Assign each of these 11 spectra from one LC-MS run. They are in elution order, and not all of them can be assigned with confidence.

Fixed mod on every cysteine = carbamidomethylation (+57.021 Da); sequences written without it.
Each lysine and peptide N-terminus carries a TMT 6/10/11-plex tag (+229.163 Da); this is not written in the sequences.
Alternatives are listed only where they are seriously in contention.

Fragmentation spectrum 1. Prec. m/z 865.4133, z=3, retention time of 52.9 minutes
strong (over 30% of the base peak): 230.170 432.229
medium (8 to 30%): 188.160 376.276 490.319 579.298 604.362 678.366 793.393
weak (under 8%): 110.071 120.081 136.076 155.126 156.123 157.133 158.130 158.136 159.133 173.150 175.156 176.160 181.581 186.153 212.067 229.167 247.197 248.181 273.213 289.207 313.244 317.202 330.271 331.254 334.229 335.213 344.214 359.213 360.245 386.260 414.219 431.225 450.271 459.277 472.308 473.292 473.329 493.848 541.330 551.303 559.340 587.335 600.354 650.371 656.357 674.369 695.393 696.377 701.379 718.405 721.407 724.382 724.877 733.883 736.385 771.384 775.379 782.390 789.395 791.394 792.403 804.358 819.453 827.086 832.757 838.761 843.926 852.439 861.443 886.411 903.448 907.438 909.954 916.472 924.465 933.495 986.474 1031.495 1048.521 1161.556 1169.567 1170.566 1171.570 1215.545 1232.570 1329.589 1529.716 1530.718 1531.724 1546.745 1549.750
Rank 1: SDFVN[Deamidated]NKS[Phospho]DDNTNNNK
Confidence in the match: probable, 90%
Formula: C96[13C]12H172N26[15N]3O42P
Calculated mass: 2593.2266 Da
Mass error: -3.3 ppm
Protein's organism: Plasmodium falciparum
Matched peaks: [(120.081, "F immonium"), (230.170, "whole tag"), (289.207, "a1"), (317.202, "b1"), (376.276, "y1"), (414.219, "b2-H2O"), (432.229, "b2"), (472.308, "y2-H2O"), (473.292, "y2-NH3"), (490.319, "y2"), (551.303, "a3"), (579.298, "b3"), (587.335, "y3-NH3"), (604.362, "y3"), (650.371, "a4"), (678.366, "b4"), (701.379, "y4-NH3"), (718.405, "y4"), (724.877, "b9-H3PO4++"), (775.379, "b5-H2O"), (782.390, "b10-H3PO4++"), (793.393, "b5"), (819.453, "y5"), (832.757, "prec-H3PO4+++"), (852.439, "y11-H3PO4++"), (907.438, "b6"), (909.954, "y12-H3PO4++"), (916.472, "y6-NH3"), (933.495, "y6"), (1031.495, "y7-NH3"), (1048.521, "y7"), (1232.570, "y9-H3PO4")]

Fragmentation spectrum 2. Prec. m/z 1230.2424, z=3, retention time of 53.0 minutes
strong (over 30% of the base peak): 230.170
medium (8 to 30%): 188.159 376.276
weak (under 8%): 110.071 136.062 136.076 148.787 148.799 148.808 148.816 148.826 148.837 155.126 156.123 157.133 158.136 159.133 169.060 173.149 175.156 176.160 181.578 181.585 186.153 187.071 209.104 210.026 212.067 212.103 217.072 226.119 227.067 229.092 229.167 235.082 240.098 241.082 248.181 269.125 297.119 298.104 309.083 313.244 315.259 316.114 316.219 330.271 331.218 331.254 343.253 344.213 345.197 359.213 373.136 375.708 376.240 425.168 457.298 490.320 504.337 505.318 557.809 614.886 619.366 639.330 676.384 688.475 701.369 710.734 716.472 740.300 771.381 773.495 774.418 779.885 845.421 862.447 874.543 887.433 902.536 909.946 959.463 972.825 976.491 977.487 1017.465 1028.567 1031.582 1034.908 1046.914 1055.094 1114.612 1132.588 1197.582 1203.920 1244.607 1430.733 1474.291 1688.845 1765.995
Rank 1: EKGEET[Phospho]EGEEVDEQGEIERNGEGNEK selected as M+1
Confidence in the match: secure, 98%
Formula: C139[13C]12H243N37[15N]3O64P
Calculated mass: 3686.7041 Da
Protein's organism: Plasmodium falciparum
Matched peaks: [(230.170, "whole tag"), (298.104, "internal GEE-H2O"), (316.114, "internal GEE"), (331.218, "a1"), (359.213, "b1"), (373.136, "internal DEQ"), (376.276, "y1"), (505.318, "y2"), (557.809, "b6-H3PO4++"), (619.366, "y3"), (676.384, "y4"), (688.475, "a2"), (716.472, "b2"), (773.495, "b3"), (779.885, "b10-H3PO4++"), (845.421, "y6-NH3"), (862.447, "y6"), (874.543, "a4"), (902.536, "b4"), (959.463, "y7-NH3"), (976.491, "y7"), (977.487, "y7 iso1"), (1031.582, "b5"), (1114.612, "b6-H3PO4"), (1132.588, "y8"), (1244.607, "y9-NH3"), (1688.845, "y13")]

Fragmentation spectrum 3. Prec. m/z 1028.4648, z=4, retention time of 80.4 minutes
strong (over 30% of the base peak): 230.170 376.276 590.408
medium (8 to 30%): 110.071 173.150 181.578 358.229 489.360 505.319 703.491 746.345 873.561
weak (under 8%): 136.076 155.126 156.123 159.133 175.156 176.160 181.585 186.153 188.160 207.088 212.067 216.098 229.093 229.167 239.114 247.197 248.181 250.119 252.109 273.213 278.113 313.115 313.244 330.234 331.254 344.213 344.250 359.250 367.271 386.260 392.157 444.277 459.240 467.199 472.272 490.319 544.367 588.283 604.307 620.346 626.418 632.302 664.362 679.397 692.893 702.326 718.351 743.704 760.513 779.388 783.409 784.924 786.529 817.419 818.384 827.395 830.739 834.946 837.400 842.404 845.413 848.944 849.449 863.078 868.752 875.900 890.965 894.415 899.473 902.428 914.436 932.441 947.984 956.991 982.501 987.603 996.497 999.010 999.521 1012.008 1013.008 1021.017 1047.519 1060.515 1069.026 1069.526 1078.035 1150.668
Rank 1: QNCNVS[Phospho]LKSNETNENHT[Phospho]NNYNS[Phospho]M[Oxidation]ITIK
Confidence in the match: outside chance, 10%
Lower-ranked matches: QNCNVS[Phospho]LKSNET[Phospho]NENHTNNYNS[Phospho]M[Oxidation]ITIK (outside chance, 10%); QNCNVS[Phospho]LKS[Phospho]NETNENHTNNYNS[Phospho]M[Oxidation]ITIK (outside chance, 10%); QNCNVS[Phospho]LKSNETNENHTNNY[Phospho]NS[Phospho]M[Oxidation]ITIK (outside chance, 10%); none of these (uncertain, 60%)
The doubt is over which residue is modified.
Matched peaks (top candidate): [(110.071, "H immonium"), (136.076, "Y immonium"), (230.170, "whole tag"), (330.234, "a1"), (358.229, "b1"), (359.250, "y1-NH3"), (376.276, "y1"), (392.157, "internal NNY"), (444.277, "a2"), (472.272, "b2"), (489.360, "y2"), (590.408, "y3"), (604.307, "a3"), (632.302, "b3"), (692.893, "b8-H3PO4++"), (703.491, "y4"), (718.351, "a4"), (746.345, "b4"), (786.529, "y5-CH4SO"), (817.419, "a5"), (845.413, "b5"), (914.436, "b6-H3PO4"), (999.521, "y6-H2O")]

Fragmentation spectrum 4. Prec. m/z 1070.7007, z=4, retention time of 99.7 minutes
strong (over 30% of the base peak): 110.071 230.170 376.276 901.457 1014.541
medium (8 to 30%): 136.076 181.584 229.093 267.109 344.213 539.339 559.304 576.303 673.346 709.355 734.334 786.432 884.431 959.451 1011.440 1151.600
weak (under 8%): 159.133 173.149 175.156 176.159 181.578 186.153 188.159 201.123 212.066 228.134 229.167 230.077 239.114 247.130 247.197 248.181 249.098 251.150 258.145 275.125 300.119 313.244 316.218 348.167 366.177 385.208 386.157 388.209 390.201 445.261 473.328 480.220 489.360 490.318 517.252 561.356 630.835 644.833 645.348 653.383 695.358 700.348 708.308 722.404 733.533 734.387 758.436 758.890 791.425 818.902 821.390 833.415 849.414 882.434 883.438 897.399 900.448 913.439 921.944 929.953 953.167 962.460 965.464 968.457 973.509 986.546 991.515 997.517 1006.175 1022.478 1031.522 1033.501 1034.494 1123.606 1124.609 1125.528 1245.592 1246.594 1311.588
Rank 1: NTNNIDIHHEVNNNLPS[Phospho]DIMRS[Phospho]NS[Phospho]TCS[Phospho]NYK
Confidence in the match: outside chance, 30%
Lower-ranked matches: NTNNIDIHHEVNNNLPS[Phospho]DIMRSNS[Phospho]T[Phospho]CS[Phospho]NYK (outside chance, 20%); NTNNIDIHHEVNNNLPS[Phospho]DIMRS[Phospho]NST[Phospho]CS[Phospho]NYK (outside chance, 20%); NTNNIDIHHEVNNNLPSDIMRS[Phospho]NS[Phospho]T[Phospho]CS[Phospho]NYK (outside chance, 20%)
The doubt is over which residue is modified.
Protein's organism: Plasmodium falciparum
Matched peaks (top candidate): [(110.071, "H immonium"), (136.076, "Y immonium"), (228.134, "internal NI"), (229.093, "internal NN"), (230.170, "whole tag"), (239.114, "internal HE-CO"), (247.130, "internal HH-CO"), (249.098, "internal HE-H2O"), (251.150, "internal IH"), (267.109, "internal HE"), (275.125, "internal HH"), (316.218, "a1"), (344.213, "b1"), (366.177, "internal DIH"), (376.276, "y1"), (388.209, "internal IHH"), (445.261, "b2"), (480.220, "internal HEVN"), (517.252, "internal IHHE"), (539.339, "y2"), (559.304, "b3"), (576.303, "b8++"), (644.833, "b9++"), (645.348, "a4"), (653.383, "y3"), (673.346, "b4"), (700.348, "b10-H2O++"), (709.355, "b10++"), (722.404, "y4-H3PO4"), (758.436, "a5"), (758.890, "b11++"), (786.432, "b5"), (882.434, "y5-H3PO4"), (883.438, "y5-H3PO4 iso1"), (884.431, "b6-NH3"), (901.457, "b6"), (929.953, "b14++"), (986.546, "a7"), (997.517, "b7-NH3"), (1011.440, "b23+++"), (1014.541, "b7"), (1123.606, "a8"), (1124.609, "a8 iso1"), (1151.600, "b8")]

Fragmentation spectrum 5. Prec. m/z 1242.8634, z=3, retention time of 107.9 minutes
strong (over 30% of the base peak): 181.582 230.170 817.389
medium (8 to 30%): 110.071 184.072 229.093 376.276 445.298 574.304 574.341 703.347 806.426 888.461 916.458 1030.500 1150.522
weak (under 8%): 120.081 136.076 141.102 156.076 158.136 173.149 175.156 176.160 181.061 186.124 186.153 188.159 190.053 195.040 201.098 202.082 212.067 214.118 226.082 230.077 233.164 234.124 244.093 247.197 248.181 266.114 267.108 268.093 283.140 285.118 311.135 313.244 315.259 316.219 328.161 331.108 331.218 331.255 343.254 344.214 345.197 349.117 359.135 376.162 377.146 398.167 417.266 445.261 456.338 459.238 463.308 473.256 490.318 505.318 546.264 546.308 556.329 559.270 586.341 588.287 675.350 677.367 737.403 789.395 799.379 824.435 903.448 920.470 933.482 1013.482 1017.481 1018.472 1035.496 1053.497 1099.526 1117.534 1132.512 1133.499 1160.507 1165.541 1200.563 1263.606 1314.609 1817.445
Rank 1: TNEENVNSM[Oxidation]NS[Phospho]VNNVNNFIDDNSYES[Phospho]K selected as M+1
Confidence in the match: favoured, 80%
Lower-ranked matches: TNEENVNSM[Oxidation]NS[Phospho]VNNVNNFIDDNS[Phospho]YESK selected as M+1 (outside chance, 15%)
The doubt is over which residue is modified.
Protein's organism: Plasmodium falciparum
Matched peaks (top candidate): [(120.081, "F immonium"), (136.076, "Y immonium"), (230.170, "whole tag"), (328.161, "internal NVN"), (331.108, "internal NSM[Oxidation]-H2O"), (331.218, "b1"), (349.117, "internal NSM[Oxidation]"), (376.162, "internal NNF"), (376.276, "y1"), (417.266, "a2"), (445.261, "b2"), (445.298, "y2-H3PO4"), (546.308, "a3"), (574.304, "b3"), (574.341, "y3-H3PO4"), (675.350, "a4"), (703.347, "b4"), (737.403, "y4-H3PO4"), (789.395, "a5"), (799.379, "b5-H2O"), (817.389, "b5"), (824.435, "y5-H3PO4"), (888.461, "a6"), (916.458, "b6"), (1013.482, "b7-NH3"), (1030.500, "b7"), (1053.497, "y7-H3PO4"), (1099.526, "b8-H2O"), (1117.534, "b8"), (1200.563, "b9-CH4SO"), (1314.609, "b10-CH4SO")]

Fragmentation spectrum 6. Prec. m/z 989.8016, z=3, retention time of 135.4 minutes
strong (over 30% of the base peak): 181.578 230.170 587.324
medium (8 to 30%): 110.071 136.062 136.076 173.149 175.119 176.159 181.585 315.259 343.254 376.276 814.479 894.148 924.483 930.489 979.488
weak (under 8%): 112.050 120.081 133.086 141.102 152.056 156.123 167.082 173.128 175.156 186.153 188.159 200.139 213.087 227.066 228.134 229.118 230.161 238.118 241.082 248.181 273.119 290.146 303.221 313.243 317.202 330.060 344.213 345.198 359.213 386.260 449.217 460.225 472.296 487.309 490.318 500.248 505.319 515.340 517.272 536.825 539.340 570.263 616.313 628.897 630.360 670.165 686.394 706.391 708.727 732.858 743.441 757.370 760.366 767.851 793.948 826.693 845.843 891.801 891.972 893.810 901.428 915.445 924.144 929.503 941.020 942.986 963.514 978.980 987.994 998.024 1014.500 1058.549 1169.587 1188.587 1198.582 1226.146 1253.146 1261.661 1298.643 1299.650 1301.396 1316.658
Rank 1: IEDVCS[Phospho]LS[Phospho]KEEEDALINIDR selected as M+1
Confidence in the match: secure, 99%
Formula: C113[13C]8H204N28[15N]2O49P2S
Calculated mass: 2965.3798 Da
Protein's organism: Plasmodium falciparum
Matched peaks: [(175.119, "y1"), (230.170, "whole tag"), (273.119, "y2-NH3"), (290.146, "y2"), (315.259, "a1"), (343.254, "b1"), (472.296, "b2"), (500.248, "y4-NH3"), (517.272, "y4"), (587.324, "b3"), (630.360, "y5"), (686.394, "b4"), (743.441, "y6"), (814.479, "y7"), (915.445, "b6-H3PO4"), (929.503, "y8"), (1058.549, "y9"), (1169.587, "y10-H2O")]

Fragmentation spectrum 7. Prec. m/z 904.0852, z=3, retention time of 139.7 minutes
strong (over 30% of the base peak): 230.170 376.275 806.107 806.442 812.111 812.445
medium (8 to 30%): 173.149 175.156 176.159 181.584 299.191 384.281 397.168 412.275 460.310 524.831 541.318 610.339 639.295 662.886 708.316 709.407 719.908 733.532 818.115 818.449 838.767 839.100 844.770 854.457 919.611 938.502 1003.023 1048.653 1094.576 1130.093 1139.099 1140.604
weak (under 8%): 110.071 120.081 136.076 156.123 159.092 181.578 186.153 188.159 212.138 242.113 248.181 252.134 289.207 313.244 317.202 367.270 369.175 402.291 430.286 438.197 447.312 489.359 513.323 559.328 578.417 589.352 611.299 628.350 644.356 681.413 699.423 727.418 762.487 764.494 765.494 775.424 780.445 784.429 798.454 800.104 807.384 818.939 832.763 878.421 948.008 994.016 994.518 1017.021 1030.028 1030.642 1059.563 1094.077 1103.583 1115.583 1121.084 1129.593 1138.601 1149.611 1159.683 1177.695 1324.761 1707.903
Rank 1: S[Phospho]IES[Phospho]VAS[Phospho]ENFEEWKK
Confidence in the match: probable, 85%
Lower-ranked matches: none of these (outside chance, 15%)
Formula: C103[13C]12H182N22[15N]3O43P3
Calculated mass: 2709.2350 Da
Mass error: -0.4 ppm
Protein's organism: Plasmodium falciparum
Matched peaks: [(120.081, "F immonium"), (159.092, "W immonium"), (230.170, "whole tag"), (367.270, "y2++"), (369.175, "a1"), (376.275, "y1"), (397.168, "b1"), (412.275, "b2-H3PO4"), (460.310, "y3++"), (524.831, "y4++"), (541.318, "b3-H3PO4"), (589.352, "y5++"), (611.299, "a3"), (639.295, "b3"), (662.886, "y6++"), (708.316, "b4-H3PO4"), (719.908, "y7++"), (733.532, "y2"), (775.424, "y8-H2O++"), (784.429, "y8++"), (807.384, "b5-H3PO4"), (818.939, "y9-H3PO4++"), (854.457, "y10-H3PO4++"), (878.421, "b6-H3PO4"), (919.611, "y3"), (1030.642, "y4-H2O"), (1048.653, "y4"), (1159.683, "y5-H2O"), (1177.695, "y5"), (1324.761, "y6"), (1707.903, "y10-H3PO4")]

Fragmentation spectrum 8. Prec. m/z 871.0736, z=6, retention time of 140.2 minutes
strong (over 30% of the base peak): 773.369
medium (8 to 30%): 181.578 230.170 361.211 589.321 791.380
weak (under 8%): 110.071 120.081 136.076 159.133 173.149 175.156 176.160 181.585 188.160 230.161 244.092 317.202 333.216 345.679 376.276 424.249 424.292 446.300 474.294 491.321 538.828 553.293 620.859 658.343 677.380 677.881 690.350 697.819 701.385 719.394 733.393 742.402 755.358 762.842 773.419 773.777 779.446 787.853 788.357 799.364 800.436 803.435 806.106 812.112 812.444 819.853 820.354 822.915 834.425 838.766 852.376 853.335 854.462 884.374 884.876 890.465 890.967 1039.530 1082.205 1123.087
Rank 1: GHEHLSNM[Oxidation]NEEDEIENEIKDDNFELS[Phospho]DENYNDNKK selected as M+1
Confidence in the match: uncertain, 55%
Lower-ranked matches: GHEHLSNM[Oxidation]NEEDEIENEIKDDNFELSDENY[Phospho]NDNKK selected as M+1 (outside chance, 25%); none of these (outside chance, 20%)
The doubt is over which residue is modified.
Matched peaks (top candidate): [(110.071, "H immonium"), (120.081, "F immonium"), (136.076, "Y immonium"), (230.170, "whole tag"), (345.679, "b4++"), (376.276, "y1"), (424.249, "b2"), (424.292, "y3++"), (538.828, "y5++"), (553.293, "b3"), (677.380, "y7++"), (677.881, "y7++ iso1"), (690.350, "b4"), (697.819, "b10++"), (733.393, "y8-NH3++"), (803.435, "b5"), (819.853, "b12++"), (820.354, "b12++ iso1"), (884.374, "b13++"), (884.876, "b13++ iso1"), (890.465, "b6")]

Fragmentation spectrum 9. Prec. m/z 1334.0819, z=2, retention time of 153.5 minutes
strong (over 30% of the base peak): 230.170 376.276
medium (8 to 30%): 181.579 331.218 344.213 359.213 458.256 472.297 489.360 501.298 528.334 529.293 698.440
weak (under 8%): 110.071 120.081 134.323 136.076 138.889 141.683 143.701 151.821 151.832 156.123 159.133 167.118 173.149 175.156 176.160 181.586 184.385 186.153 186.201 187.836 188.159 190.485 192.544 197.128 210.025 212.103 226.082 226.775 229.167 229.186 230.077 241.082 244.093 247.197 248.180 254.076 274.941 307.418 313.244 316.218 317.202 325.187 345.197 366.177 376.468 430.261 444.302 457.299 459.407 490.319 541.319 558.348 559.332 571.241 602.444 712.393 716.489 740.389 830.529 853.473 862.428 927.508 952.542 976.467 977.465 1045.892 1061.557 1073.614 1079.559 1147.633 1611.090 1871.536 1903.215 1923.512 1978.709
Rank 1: NNAPNLVFY[Phospho]S[Phospho]DNDGLTS[Phospho]K
Confidence in the match: outside chance, 35%
Lower-ranked matches: NNAPNLVFYS[Phospho]DNDGLT[Phospho]S[Phospho]K (outside chance, 15%); NNAPNLVFY[Phospho]SDNDGLT[Phospho]S[Phospho]K (outside chance, 10%); none of these (uncertain, 40%)
The doubt is over which residue is modified.
Matched peaks (top candidate): [(120.081, "F immonium"), (136.076, "Y immonium"), (230.170, "whole tag"), (316.218, "a1"), (325.187, "internal PNL"), (344.213, "b1"), (376.276, "y1"), (430.261, "a2"), (458.256, "b2"), (501.298, "a3"), (529.293, "b3"), (712.393, "a5"), (740.389, "b5"), (853.473, "b6"), (952.542, "b7")]

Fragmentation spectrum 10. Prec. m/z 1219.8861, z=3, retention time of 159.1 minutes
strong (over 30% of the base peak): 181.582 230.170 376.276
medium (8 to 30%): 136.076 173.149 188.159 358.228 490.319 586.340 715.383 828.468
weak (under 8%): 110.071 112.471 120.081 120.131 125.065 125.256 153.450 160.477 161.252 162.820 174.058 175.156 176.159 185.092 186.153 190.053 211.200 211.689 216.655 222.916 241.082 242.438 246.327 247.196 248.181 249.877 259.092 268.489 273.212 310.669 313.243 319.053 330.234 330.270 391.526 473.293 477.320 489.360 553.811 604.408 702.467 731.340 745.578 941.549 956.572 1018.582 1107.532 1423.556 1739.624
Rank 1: QIDEIIIS[Phospho]EKES[Phospho]S[Phospho]QDS[Phospho]CTNVLNK
Confidence in the match: outside chance, 25%
Lower-ranked matches: QIDEIIIS[Phospho]EKES[Phospho]SQDS[Phospho]CT[Phospho]NVLNK (outside chance, 20%); QIDEIIIS[Phospho]EKESS[Phospho]QDS[Phospho]CT[Phospho]NVLNK (outside chance, 15%); QIDEIIIS[Phospho]EKES[Phospho]S[Phospho]QDSCT[Phospho]NVLNK (outside chance, 15%); none of these (outside chance, 25%)
The doubt is over which residue is modified.
Matched peaks (top candidate): [(230.170, "whole tag"), (330.234, "a1"), (358.228, "b1"), (376.276, "y1"), (473.293, "y2-NH3"), (490.319, "y2"), (586.340, "b3"), (702.467, "y4"), (715.383, "b4"), (828.468, "b5"), (941.549, "b6")]

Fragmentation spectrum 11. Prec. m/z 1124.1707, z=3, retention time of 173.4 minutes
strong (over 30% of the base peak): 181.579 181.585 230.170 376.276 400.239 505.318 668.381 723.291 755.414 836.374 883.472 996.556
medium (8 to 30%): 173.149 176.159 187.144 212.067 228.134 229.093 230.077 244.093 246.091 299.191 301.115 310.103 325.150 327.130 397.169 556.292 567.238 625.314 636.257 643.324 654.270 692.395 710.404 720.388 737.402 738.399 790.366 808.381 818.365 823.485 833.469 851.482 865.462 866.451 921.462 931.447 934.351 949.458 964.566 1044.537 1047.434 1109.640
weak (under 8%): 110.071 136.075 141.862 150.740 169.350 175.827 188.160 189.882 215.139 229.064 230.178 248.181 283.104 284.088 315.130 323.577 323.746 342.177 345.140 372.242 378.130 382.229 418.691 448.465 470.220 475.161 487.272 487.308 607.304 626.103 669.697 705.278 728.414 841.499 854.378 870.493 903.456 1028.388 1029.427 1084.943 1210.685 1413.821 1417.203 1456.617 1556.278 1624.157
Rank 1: S[Phospho]TSS[Phospho]S[Phospho]IILNNMNDANETIIQSYEK
Confidence in the match: favoured, 75%
Lower-ranked matches: S[Phospho]TS[Phospho]SS[Phospho]IILNNMNDANETIIQSYEK (outside chance, 15%)
The doubt is over which residue is modified.
Protein's organism: Plasmodium falciparum
Matched peaks (top candidate): [(136.075, "Y immonium"), (230.170, "whole tag"), (301.115, "internal NDA"), (315.130, "internal ANE"), (327.130, "internal NET-H2O"), (342.177, "internal LNN"), (345.140, "internal NET"), (376.276, "y1"), (397.169, "b1"), (400.239, "b2-H3PO4"), (470.220, "a2"), (475.161, "internal NMND"), (487.272, "b3-H3PO4"), (487.308, "y2-H2O"), (505.318, "y2"), (567.238, "b3-H2O"), (654.270, "b4-H3PO4"), (668.381, "y3"), (737.402, "y4-H2O"), (755.414, "y4"), (865.462, "y5-H2O"), (866.451, "y5-NH3"), (883.472, "y5"), (934.351, "b6-H3PO4"), (996.556, "y6"), (1047.434, "b7-H3PO4"), (1109.640, "y7"), (1210.685, "y8")]

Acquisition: Taxon: Plasmodium falciparum 3D7. Conditions of this sample: strain: 3D7 DiCre PP7-HA:loxP; material: schizonts (saponin-lysed parasite pellet); medium: RPMI 1640 with Albumax II in human erythrocytes; extract: SMOAC phosphopeptide enrichment, basic reversed-phase fractionation; tmt channels: vehicle (DMSO) vs rapamycin-induced PP7 disruption, 5 each; fraction: fraction 4. Peptides were produced with trypsin as the protease. Fragment spectra were generated by HCD and measured on Orbitrap Eclipse.